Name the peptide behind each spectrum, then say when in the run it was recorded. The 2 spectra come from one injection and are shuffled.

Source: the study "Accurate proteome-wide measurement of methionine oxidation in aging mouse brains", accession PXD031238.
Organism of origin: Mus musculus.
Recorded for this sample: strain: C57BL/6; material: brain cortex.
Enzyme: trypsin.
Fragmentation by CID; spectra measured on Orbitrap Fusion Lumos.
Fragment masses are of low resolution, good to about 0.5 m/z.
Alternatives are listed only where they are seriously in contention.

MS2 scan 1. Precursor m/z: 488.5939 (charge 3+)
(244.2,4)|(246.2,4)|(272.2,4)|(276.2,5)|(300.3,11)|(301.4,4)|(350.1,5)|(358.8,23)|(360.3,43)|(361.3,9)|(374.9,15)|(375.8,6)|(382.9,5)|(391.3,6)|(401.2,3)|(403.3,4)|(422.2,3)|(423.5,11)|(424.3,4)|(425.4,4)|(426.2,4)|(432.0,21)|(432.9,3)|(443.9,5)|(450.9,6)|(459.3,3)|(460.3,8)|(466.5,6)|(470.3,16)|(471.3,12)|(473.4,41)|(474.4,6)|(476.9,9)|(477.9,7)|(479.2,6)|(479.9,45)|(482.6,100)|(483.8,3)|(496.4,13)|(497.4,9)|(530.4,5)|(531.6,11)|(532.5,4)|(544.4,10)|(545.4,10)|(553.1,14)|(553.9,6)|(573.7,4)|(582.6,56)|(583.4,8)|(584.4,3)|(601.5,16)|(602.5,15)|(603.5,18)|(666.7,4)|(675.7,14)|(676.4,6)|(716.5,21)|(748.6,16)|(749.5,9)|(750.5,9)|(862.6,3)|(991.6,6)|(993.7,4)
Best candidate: VLM(+15.99)QLFNEINAR (firm)
Peak labels: 482.6 p-H2O^3; 479.9 y8-H2O^2; 360.3 y3 or b3; 473.4 y4; 358.8 y6^2; 716.5 y6; 432.0 b7^2; 748.6 b6; 601.5 b5; 470.3 b4-H2O; 374.9 b6^2; 553.1 y9^2 or b9^2; 496.4 b8^2; 749.5 b6+i; 991.6 b8; 474.4 y4+i; 246.2 y2; 862.6 b7
Eluted at 58.0 min

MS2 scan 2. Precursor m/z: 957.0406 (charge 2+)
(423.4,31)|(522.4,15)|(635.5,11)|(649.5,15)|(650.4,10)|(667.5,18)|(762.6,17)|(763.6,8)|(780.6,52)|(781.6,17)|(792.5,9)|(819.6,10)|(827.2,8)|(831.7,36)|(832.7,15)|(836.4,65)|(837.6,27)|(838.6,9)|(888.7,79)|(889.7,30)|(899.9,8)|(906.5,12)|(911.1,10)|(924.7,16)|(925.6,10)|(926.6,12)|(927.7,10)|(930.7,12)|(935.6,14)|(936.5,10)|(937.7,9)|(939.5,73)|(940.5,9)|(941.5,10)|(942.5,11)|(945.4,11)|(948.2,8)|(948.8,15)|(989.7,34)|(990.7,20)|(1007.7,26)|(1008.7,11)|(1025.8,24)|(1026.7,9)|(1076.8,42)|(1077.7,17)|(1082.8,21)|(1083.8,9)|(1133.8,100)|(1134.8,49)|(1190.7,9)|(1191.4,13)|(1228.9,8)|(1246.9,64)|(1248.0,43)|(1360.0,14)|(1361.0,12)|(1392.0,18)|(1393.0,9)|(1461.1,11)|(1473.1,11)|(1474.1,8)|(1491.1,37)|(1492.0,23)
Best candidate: GGQPLTILGSTGPVLVFEK (firm)
Peak labels: 1133.8 y11; 888.7 y8; 836.4 y16^2; 1246.9 y12; 780.6 b8; 1134.8 y11+i; 1248.0 y12+i; 1076.8 y10; 1491.1 b16; 831.7 y7; 989.7 y9; 423.4 y3; 889.7 y8+i; 837.6 b9; 1007.7 b11-H2O; 1025.8 b11; 1492.0 b16+i; 1082.8 b12; 990.7 y9+i; 667.5 b7; 1392.0 b15; 762.6 b8-H2O; 781.6 b8+i; 1077.7 y10+i; 924.7 b10; 522.4 y4; 649.5 b7-H2O; 832.7 y7+i; 1360.0 y13; 1361.0 y13+i; 1473.1 b16-H2O; 1461.1 y14; 635.5 y5; 925.6 b10+i; 819.6 b9-H2O; 838.6 b9+i; 1026.7 b11+i; 1393.0 b15+i; 1083.8 b12+i; 948.2 p-H2O^2; 1474.1 b16-H2O+i; 1228.9 y12-H2O
Eluted at 72.7 min